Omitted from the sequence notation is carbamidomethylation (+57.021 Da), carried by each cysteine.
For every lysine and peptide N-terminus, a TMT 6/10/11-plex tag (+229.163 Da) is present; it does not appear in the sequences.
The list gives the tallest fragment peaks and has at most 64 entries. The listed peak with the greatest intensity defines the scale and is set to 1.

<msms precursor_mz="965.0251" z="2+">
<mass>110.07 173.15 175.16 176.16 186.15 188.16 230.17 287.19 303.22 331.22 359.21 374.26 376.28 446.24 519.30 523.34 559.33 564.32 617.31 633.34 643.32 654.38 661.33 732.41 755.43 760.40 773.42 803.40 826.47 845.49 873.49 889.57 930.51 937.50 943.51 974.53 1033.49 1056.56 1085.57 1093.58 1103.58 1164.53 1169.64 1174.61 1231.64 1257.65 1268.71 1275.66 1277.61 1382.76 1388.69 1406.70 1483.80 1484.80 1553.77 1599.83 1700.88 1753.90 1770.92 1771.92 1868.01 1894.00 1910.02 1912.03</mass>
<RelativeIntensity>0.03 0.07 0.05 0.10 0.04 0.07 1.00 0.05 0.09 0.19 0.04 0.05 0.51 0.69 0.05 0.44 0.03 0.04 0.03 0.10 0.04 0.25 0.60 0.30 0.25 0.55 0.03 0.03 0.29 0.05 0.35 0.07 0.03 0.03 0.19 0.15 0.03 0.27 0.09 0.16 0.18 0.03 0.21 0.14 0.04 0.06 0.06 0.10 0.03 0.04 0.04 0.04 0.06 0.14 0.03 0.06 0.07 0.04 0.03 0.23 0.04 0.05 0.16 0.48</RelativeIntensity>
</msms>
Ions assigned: tag ion 230.17; a1 303.22; b1 331.22; y1 376.28; b2 446.24; a3 519.30; y2 523.34; a4 633.34; b4-H2O 643.32; y3 654.38; b4 661.33; a5 732.41; y4 755.43; b5 760.40; y5 826.47; a6 845.49; b6 873.49; y6-H2O 937.50; b7 974.53; y7 1056.56; b8-H2O 1085.57; b8 1103.58; y8 1169.64; b9 1174.61; b10-H2O 1257.65; y9 1268.71; b10 1275.66; y10 1382.76; b11-H2O 1388.69; b11 1406.70; y11 1483.80; b12 1553.77
Call: TDTNVLTEATMFK
Match probability: 99%
Other contenders: n/a
Elemental formula: C79[13C]8H143N17[15N]2O27S; Error: +1.3 ppm; Matched intensity: 74%; Bond coverage: 12 of 12; Observed mass: 1928.036 Da; Residues the ladder does not order: none

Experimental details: The sample originates from Staphylococcus aureus. Sample details: tmt mix: ticagrelor doses and temperatures (2D thermal proteome profiling). Enzyme used for proteolysis: trypsin. The mass spectrometer was Q Exactive.